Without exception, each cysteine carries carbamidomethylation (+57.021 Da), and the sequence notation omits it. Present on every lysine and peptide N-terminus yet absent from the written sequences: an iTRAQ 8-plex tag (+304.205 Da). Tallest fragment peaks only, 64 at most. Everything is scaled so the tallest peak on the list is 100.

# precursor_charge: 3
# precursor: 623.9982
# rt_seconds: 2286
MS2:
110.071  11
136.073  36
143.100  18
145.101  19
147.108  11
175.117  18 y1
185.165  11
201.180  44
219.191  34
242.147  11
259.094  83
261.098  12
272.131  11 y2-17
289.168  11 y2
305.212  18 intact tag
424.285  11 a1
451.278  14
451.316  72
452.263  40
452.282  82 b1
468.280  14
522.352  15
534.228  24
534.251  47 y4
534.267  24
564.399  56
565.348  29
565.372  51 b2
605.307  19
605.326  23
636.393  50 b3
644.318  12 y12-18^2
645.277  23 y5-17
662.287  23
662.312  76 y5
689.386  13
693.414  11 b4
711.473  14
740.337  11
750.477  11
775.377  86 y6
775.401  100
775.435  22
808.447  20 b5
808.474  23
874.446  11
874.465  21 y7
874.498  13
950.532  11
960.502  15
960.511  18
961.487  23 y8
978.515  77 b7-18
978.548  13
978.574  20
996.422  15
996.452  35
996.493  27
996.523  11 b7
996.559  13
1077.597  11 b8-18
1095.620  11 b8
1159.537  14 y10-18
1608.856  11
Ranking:
#1 FLAGDTSVLQNMNR, near certain
Monoisotopic mass: 1868.9721 Da
Intensity explained: 40%
Cleavages seen: 12 of 13
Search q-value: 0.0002
Residues whose order the peaks leave open: N11-M12

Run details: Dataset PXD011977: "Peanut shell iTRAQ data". The biological material was derived from Arachis hypogaea. Recorded for this sample: run type: fraction series; material: shell; extract: high-pH reversed-phase peptide fraction; itraq channels: mixed treatment conditions. Cleaved with trypsin. The data come from TripleTOF 5600.